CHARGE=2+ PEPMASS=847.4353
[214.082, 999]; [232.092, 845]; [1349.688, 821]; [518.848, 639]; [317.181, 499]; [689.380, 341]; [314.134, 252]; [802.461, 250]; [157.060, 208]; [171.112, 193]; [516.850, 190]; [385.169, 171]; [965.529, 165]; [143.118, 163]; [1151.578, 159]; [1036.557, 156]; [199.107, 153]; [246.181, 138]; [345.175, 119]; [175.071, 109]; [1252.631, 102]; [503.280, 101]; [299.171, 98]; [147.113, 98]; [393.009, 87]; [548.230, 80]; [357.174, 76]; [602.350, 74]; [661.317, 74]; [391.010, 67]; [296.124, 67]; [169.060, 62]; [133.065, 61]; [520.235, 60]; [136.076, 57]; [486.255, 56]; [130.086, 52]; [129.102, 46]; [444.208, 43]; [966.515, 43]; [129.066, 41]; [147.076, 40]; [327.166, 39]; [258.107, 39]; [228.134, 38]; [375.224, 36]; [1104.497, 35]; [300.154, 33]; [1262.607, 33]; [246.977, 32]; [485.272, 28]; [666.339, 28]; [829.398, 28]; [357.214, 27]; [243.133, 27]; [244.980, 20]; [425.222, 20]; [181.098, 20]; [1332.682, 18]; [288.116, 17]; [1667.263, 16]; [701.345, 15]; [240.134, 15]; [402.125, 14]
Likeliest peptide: SSGLPTDAYLSVQEVK
Estimated probability: 0.99
Molecular formula: C74H120N18O27
Precursor error: -0.6 ppm
Explained intensity: 81%
Bonds covered: 14 of 15
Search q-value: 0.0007
Observed mass: 1692.856 Da
Order not shown by the fragments: none
Identified fragments:
[214.082, 999] b(3)-H2O+; [232.092, 845] b(3)+; [1349.688, 821] y(12)+; [518.848, 639] unknown; [317.181, 499] a(4)+; [689.380, 341] y(6)+; [314.134, 252] PTD internal; [802.461, 250] y(7)+; [157.060, 208] b(2)-H2O+; [171.112, 193] GL internal; [516.850, 190] unknown; [385.169, 171] PTDA internal; [965.529, 165] y(8)+; [143.118, 163] GL-CO internal; [1151.578, 159] y(10)+; [1036.557, 156] y(9)+; [199.107, 153] PT internal; [246.181, 138] y(2)+; [345.175, 119] b(4)+; [175.071, 109] b(2)+; [1252.631, 102] y(11)+; [503.280, 101] y(4)+; [299.171, 98] unknown; [147.113, 98] y(1)+; [393.009, 87] unknown; [548.230, 80] PTDAY internal; [357.174, 76] VQE internal; [602.350, 74] y(5)+; [661.317, 74] PTDAYL internal; [391.010, 67] unknown; [296.124, 67] PTD-H2O internal; [169.060, 62] unknown; [133.065, 61] unknown; [520.235, 60] unknown; [136.076, 57] imm(Y); [486.255, 56] y(4)-NH3+; [130.086, 52] y(1)-NH3+; [129.102, 46] y(1)-H2O+; [444.208, 43] SVQE internal; [966.515, 43] unknown; [129.066, 41] unknown; [147.076, 40] a(2)+; [327.166, 39] b(4)-H2O+; [258.107, 39] QE internal; [228.134, 38] VQ internal; [375.224, 36] y(3)+; [1104.497, 35] unknown; [300.154, 33] unknown; [1262.607, 33] unknown; [246.977, 32] unknown; [485.272, 28] y(4)-H2O+; [666.339, 28] y(12)-H2O++; [829.398, 28] unknown; [357.214, 27] y(3)-H2O+; [243.133, 27] unknown; [244.980, 20] unknown; [425.222, 20] unknown; [181.098, 20] PT-H2O internal; [1332.682, 18] y(12)-NH3+; [288.116, 17] TDA internal; [1667.263, 16] unknown; [701.345, 15] unknown; [240.134, 15] unknown; [402.125, 14] unknown

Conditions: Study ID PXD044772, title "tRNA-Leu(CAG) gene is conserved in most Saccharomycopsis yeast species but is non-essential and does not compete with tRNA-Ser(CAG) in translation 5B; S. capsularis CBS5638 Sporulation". The sample was sourced from Saccharomycopsis capsularis. Sample conditions: strain: CBS5638; material: cells; treatment: sporulation; time: 24 days; medium: YM agar. The digestion used trypsin. Instrument of acquisition: Q Exactive. These are deconvoluted peaks, so an ion of higher charge, the precursor included, can appear at its 1+ m/z.